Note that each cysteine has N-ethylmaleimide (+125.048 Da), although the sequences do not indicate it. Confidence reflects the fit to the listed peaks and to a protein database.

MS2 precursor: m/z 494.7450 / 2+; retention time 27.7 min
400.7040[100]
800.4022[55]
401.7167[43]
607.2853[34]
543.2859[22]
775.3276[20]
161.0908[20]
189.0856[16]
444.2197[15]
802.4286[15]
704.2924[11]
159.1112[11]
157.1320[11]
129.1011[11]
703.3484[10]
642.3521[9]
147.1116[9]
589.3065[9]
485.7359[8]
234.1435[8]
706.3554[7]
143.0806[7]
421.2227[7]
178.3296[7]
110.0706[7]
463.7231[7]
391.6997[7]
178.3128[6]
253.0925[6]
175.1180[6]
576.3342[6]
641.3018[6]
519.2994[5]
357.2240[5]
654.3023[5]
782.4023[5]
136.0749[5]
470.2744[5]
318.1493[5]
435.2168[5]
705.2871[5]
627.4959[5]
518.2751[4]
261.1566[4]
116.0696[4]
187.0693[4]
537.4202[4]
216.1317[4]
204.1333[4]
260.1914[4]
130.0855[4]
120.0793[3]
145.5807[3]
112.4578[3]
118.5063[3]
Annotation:
147.1116: y1 +K
234.1435: y2 +S
589.3065: y5 +AHF
703.3484: y6 +N
800.4022: y7 +P
400.7040: y7++
444.2197: y8++ +S
189.0856: b2 +TS
129.1011: y1-H2O
130.0855: y1-NH3
216.1317: y2-H2O
391.6997: y7-H2O++
435.2168: y8-H2O++
161.0908: a2
485.7359: prec-H2O++
110.0706: Imm-H
120.0793: Imm-F
Match: TSPNAHFSK (confidence 99%)
PTMs: none; Elemental formula: C43H65N13O14; Precursor mass error: -2.0 ppm; Bonds covered: 6 of 8; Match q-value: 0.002; Specificity: one end was not made by the enzyme

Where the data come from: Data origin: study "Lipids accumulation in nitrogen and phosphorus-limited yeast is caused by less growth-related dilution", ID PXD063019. The study's record names Yarrowia lipolytica and Rhodotorula toruloides. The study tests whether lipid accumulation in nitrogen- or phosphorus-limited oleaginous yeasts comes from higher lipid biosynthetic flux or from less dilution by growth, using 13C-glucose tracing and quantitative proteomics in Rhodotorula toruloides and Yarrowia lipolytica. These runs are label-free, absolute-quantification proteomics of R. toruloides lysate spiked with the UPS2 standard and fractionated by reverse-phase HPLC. Recorded for this sample: strain: IFO0880; material: cells; method: label-free data-dependent acquisition, Orbitrap Fusion Lumos. The sample was digested using trypsin. Fragmentation technique: HCD.